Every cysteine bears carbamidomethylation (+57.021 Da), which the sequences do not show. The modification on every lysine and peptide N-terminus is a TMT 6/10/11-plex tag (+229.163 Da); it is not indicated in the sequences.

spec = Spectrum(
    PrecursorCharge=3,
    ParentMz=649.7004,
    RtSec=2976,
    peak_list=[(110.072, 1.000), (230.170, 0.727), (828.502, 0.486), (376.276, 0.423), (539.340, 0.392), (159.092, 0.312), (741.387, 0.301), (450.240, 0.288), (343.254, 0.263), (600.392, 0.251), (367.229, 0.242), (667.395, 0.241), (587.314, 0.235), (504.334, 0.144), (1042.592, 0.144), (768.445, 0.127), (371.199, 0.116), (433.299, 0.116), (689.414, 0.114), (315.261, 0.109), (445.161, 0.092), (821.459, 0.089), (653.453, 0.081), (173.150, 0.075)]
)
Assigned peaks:
m/z 376.276: y1
m/z 539.340: y2
m/z 667.395: y3
m/z 768.445: y4
m/z 343.254: b1
m/z 600.392: b4
m/z 828.502: b6
m/z 1042.592: b8
m/z 315.261: a1
m/z 110.072: imm. H
m/z 230.170: intact tag
Match: LLGSIDVDHTQYK
Assignment confidence: very high
Modified residues: only the fixed ones | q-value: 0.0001
Likely interfering peptide: HYGPGWLSMANAGK, charge 3, m/z 649.68; its peaks: y2 433.299, y3 504.334, b3 587.314, y5 689.414, b5 741.387

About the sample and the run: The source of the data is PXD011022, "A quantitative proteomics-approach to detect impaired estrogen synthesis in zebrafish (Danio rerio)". organism=Danio rerio. Sample conditions: material: liver; time: 21 days exposure. Protease: trypsin. Which instrument? Q Exactive.